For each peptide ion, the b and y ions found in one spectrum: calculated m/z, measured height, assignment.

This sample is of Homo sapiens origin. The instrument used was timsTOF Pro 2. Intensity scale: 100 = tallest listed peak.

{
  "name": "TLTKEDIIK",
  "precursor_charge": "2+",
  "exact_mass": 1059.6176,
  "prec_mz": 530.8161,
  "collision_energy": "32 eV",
  "mz": [488.308, 573.324, 617.350, 688.351, 745.445, 801.435, 846.493],
  "relInt": [57.1, 17.1, 100.0, 80.0, 84.3, 70.0, 71.4],
  "ann": ["y4", "b5", "y5", "b6", "y6", "b7", "y7"]
}

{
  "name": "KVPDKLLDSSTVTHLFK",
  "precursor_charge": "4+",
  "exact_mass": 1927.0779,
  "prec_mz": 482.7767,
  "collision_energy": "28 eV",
  "mz": [294.181, 407.265, 440.250, 455.274, 510.280, 542.306, 544.324, 567.793, 568.345, 645.372, 744.440, 744.925, 845.488, 1019.552, 1247.663],
  "relInt": [28.9, 100.0, 22.2, 30.0, 47.8, 66.7, 12.2, 25.6, 24.4, 94.4, 16.7, 56.7, 28.9, 15.6, 30.0],
  "ann": ["y2", "y3", "b4", "b8²⁺", "y9²⁺", "b10²⁺", "y4", "y10²⁺", "b5", "y5", "y6", "y13²⁺", "y7", "y9", "y11"]
}

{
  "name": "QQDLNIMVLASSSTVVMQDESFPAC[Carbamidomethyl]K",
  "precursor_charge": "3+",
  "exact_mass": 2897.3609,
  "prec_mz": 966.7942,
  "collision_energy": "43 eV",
  "mz": [475.233, 622.302, 942.471, 953.403, 1212.502],
  "relInt": [84.5, 100.0, 87.9, 58.6, 19.0],
  "ann": ["y4", "y5", "b8", "y8", "y10"]
}

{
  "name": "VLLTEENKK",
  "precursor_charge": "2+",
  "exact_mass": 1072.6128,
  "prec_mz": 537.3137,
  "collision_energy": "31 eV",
  "mz": [213.160, 389.251, 518.293, 647.336, 748.384, 861.468, 974.552],
  "relInt": [100.0, 26.4, 73.6, 24.1, 39.1, 89.6, 11.5],
  "ann": ["b2", "y3", "y4", "y5", "y6", "y7", "y8"]
}

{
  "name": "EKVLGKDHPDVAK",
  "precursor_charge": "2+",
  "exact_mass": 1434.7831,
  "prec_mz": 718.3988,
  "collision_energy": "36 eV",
  "mz": [357.213, 470.297, 529.298, 666.357, 770.441, 781.384, 909.479, 966.500, 1004.552, 1079.584, 1119.579, 1178.653, 1289.685],
  "relInt": [100.0, 40.4, 91.2, 77.2, 96.5, 100.0, 64.9, 54.4, 66.7, 17.5, 38.6, 19.3, 17.5],
  "ann": ["b3", "b4", "y5", "y6", "b7", "y7", "y8", "y9", "b9", "y10", "b10", "y11", "b12"]
}

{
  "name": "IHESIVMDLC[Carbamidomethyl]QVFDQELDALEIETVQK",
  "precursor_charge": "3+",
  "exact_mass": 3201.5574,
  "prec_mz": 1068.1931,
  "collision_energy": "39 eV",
  "mz": [275.171, 467.225, 475.287, 604.330, 679.377, 713.347, 717.414, 786.881, 846.457, 925.445, 959.541, 972.945, 1003.010, 1029.487, 1030.578, 1038.529, 1145.605, 1179.061, 1198.559, 1243.583, 1300.125, 1326.618, 1364.646, 1630.817],
  "relInt": [100.0, 68.0, 59.0, 89.7, 55.1, 14.1, 32.1, 48.7, 71.8, 55.1, 79.5, 64.1, 37.2, 42.3, 26.9, 16.7, 84.6, 56.4, 32.1, 55.1, 60.3, 30.8, 12.8, 28.2],
  "ann": ["y2", "b4", "y4", "y5", "b6", "b12²⁺", "y6", "b13²⁺", "y7", "b8", "y8", "b16²⁺", "y17²⁺", "b17²⁺", "y9", "b9", "y10", "b20²⁺", "b10", "b21²⁺", "b22²⁺", "b11", "b23²⁺", "y14"]
}

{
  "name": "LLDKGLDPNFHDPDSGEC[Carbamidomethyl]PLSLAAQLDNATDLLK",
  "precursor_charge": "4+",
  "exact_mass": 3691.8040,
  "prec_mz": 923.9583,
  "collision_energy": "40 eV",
  "mz": [260.197, 373.281, 488.308, 501.777, 660.393, 731.870, 755.430, 774.436, 889.463, 925.931, 986.506, 1002.547, 1005.947, 1130.605, 1154.531, 1201.642, 1246.592, 1272.679, 1346.140, 1460.195, 1462.733, 1577.759, 1585.880],
  "relInt": [24.7, 56.5, 41.2, 64.7, 14.1, 41.2, 50.6, 12.9, 67.0, 49.4, 24.7, 70.6, 100.0, 51.8, 52.9, 30.6, 29.4, 29.4, 11.8, 23.5, 15.3, 25.9, 56.5],
  "ann": ["y2", "y3", "y4", "y9²⁺", "y6", "b13²⁺", "b7", "y7", "y8", "b17²⁺", "y18²⁺", "y9", "b18²⁺", "y10", "b21²⁺", "y11", "b23²⁺", "y12", "b25²⁺", "b27²⁺", "b13", "b14", "y15"]
}

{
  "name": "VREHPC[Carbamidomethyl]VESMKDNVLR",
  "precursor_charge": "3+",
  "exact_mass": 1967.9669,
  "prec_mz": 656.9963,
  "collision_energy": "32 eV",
  "mz": [390.185, 439.719, 481.758, 501.314, 504.240, 522.278, 547.756, 616.341, 675.829, 677.324, 724.355, 734.837, 744.436, 779.362, 791.859, 875.477, 962.509, 1007.473, 1091.551, 1094.505, 1190.620],
  "relInt": [54.2, 44.8, 100.0, 54.2, 35.4, 63.5, 11.5, 32.3, 26.0, 40.6, 74.0, 50.0, 22.9, 13.5, 35.4, 29.2, 11.5, 11.5, 33.3, 40.6, 11.5],
  "ann": ["b6²⁺", "b7²⁺", "y8²⁺", "y4", "b8²⁺", "b4", "b9²⁺", "y5", "y11²⁺", "b11²⁺", "y12²⁺", "b12²⁺", "y6", "b6", "b13²⁺", "y7", "y8", "b8", "y9", "b9", "y10"]
}

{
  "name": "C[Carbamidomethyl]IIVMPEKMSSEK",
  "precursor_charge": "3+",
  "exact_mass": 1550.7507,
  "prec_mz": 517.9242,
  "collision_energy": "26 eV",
  "mz": [387.206, 595.293, 617.315, 709.355, 843.410],
  "relInt": [74.6, 74.6, 91.1, 64.2, 100.0],
  "ann": ["b3", "b10²⁺", "b5", "y6", "b7"]
}

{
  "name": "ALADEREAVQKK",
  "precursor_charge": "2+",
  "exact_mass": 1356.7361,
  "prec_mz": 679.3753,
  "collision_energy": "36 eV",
  "mz": [502.335, 656.336, 858.516, 955.484, 987.558, 1083.543, 1173.622, 1211.638],
  "relInt": [29.2, 29.2, 87.5, 100.0, 52.1, 91.7, 22.9, 93.8],
  "ann": ["y4", "b6", "y7", "b9", "y8", "b10", "y10", "b11"]
}

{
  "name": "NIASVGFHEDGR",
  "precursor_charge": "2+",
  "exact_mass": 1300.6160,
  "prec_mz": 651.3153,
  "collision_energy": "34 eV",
  "mz": [299.171, 347.167, 386.203, 476.210, 613.269, 760.337, 817.359, 826.421, 916.427, 1003.459, 1070.490, 1074.496],
  "relInt": [64.9, 51.3, 41.0, 19.7, 80.3, 9.4, 36.7, 22.2, 42.7, 100.0, 17.9, 79.5],
  "ann": ["b3", "y3", "b4", "y4", "y5", "y6", "y7", "b8", "y8", "y9", "b10", "y10"]
}

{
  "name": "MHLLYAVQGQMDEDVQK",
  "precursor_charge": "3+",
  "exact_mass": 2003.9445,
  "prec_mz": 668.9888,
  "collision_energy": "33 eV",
  "mz": [269.107, 365.191, 374.240, 382.191, 414.725, 432.692, 489.267, 495.275, 618.309, 658.338, 729.375, 733.336, 755.846, 758.850, 812.388, 828.444, 864.377, 865.897, 956.502, 992.435, 1049.457, 1141.582, 1177.515],
  "relInt": [81.5, 21.3, 60.2, 47.2, 56.5, 82.4, 56.5, 58.3, 41.7, 100.0, 37.0, 75.0, 74.1, 32.4, 32.4, 34.3, 74.1, 29.6, 72.2, 10.2, 29.6, 32.4, 37.0],
  "ann": ["b2", "b6²⁺", "y3", "b3", "b7²⁺", "y7²⁺", "y4", "b4", "y5", "b5", "b6", "y6", "y13²⁺", "b13²⁺", "y14²⁺", "b7", "y7", "b15²⁺", "b8", "y8", "y9", "b10", "y10"]
}

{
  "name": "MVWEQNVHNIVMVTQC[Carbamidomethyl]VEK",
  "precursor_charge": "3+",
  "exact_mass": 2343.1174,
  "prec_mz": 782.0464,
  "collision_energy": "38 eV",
  "mz": [231.116, 375.224, 535.254, 546.238, 547.273, 569.759, 626.301, 663.313, 674.297, 675.835, 729.366, 741.355, 764.361, 788.340, 835.921, 863.429, 899.951, 964.472, 985.458, 994.470, 1024.467, 1057.511, 1093.538, 1107.046, 1138.510, 1206.622, 1251.594, 1320.665, 1350.662, 1457.724, 1481.703, 1556.792],
  "relInt": [24.6, 42.6, 45.9, 17.2, 76.2, 98.3, 90.2, 9.8, 24.6, 35.3, 69.7, 8.2, 57.4, 10.7, 32.0, 19.7, 57.4, 100.0, 82.8, 21.3, 9.0, 93.5, 45.1, 9.8, 28.7, 22.1, 9.8, 25.4, 19.7, 24.6, 8.2, 38.5],
  "ann": ["b2", "y3", "y4", "b4", "y9²⁺", "b9²⁺", "b10²⁺", "y5", "b5", "b11²⁺", "y12²⁺", "b12²⁺", "y6", "b6", "y14²⁺", "y7", "y15²⁺", "y16²⁺", "b16²⁺", "y8", "b8", "y17²⁺", "y9", "y18²⁺", "b9", "y10", "b10", "y11", "b11", "y12", "b12", "y13"]
}